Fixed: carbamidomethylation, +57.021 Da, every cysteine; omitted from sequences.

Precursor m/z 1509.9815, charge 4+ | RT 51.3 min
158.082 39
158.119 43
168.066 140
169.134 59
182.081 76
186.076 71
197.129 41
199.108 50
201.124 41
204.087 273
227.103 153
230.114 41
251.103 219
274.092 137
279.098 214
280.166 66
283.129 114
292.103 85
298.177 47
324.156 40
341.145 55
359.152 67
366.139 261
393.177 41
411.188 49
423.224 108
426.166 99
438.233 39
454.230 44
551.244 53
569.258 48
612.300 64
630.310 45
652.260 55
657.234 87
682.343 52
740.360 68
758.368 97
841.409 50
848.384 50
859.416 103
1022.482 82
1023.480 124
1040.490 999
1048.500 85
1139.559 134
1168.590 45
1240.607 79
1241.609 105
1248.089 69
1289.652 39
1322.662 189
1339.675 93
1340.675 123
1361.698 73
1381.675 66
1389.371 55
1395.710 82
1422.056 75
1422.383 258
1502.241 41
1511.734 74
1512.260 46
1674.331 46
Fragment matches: nothing assigned
Likeliest peptide: no reliable match
Neutral mass: 6035.897 Da

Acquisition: The protein sample was treated with trypsin for digestion. Fragment ions were generated by HCD.